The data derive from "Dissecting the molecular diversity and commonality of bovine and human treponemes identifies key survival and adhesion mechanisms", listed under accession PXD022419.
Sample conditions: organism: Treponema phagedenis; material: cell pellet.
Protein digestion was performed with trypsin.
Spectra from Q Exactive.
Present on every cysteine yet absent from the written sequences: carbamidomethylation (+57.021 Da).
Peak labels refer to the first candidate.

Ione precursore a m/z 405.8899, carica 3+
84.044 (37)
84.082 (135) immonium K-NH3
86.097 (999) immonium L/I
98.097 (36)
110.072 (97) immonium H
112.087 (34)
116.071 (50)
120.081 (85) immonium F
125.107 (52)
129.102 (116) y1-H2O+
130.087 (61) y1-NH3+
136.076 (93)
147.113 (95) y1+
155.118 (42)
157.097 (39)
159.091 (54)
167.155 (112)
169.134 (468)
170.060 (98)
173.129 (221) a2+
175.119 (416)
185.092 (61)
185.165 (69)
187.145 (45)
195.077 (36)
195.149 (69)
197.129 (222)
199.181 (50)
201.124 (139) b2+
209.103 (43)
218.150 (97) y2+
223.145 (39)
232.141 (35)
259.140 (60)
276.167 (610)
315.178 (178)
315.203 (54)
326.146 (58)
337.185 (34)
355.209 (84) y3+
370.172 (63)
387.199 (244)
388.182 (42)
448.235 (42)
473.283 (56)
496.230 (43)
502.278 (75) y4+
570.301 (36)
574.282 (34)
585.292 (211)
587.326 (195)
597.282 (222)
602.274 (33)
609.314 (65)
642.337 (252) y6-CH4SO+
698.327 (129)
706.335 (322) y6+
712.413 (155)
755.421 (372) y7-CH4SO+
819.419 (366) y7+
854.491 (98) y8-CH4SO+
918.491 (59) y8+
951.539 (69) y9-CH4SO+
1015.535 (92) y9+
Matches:
- LSPVLGM(ox)FHAK (0.99)
Mods: oxidation on M7
Calculated mass: 1214.6482 Da
Precursor mass error: -0.2 ppm
Matched intensity: 45%
Protein: Aldehyde-alcohol dehydrogenase (adhE, A0A0B7H3C5)
Neutral mass: 1214.648 Da